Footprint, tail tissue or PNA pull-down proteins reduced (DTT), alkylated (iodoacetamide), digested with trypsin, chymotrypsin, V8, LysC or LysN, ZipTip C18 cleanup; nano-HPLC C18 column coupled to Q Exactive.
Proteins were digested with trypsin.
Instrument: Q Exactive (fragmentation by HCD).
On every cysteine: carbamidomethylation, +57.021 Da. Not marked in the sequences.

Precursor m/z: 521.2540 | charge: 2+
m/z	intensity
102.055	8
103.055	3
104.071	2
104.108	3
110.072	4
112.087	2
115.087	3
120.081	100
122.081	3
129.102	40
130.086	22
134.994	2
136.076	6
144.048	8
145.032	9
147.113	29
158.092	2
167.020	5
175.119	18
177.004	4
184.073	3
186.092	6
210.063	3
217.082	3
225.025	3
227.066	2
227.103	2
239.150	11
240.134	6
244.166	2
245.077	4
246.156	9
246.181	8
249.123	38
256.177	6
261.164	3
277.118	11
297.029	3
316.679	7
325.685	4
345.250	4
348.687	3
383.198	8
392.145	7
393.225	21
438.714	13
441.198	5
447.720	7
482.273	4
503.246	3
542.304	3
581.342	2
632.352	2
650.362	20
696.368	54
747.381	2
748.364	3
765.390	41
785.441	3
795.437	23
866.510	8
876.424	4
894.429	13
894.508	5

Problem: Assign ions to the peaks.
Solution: 175.119: y1 +R | 246.156: y2 +A | 393.225: y3 +F | 261.164: y4++ +K | 650.362: y5 +E | 325.685: y5++ | 765.390: y6 +D | 383.198: y6++ | 894.429: y7 +E | 447.720: y7++ | 277.118: b2 +FE | 392.145: b3 +D | 158.092: y1-NH3 | 632.352: y5-H2O | 316.679: y5-H2O++ | 747.381: y6-H2O | 748.364: y6-NH3 | 876.424: y7-H2O | 438.714: y7-H2O++ | 249.123: a2 | 217.082: int. ED-CO | 227.066: int. ED-H2O | 245.077: int. ED | 102.055: imm(E) | 112.087: imm(R-NH3) | 120.081: imm(F)

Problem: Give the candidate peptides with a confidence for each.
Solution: FEDEKFAR, confident
Likely also present: VRPEVDVVK (2+), giving 147.113: y1 | 246.181: y2 | 256.177: b2 | 345.250: y3 | 482.273: b4 | 581.342: b5 | 696.368: b6 | 785.441: y7 | 795.437: b7 | 894.508: b8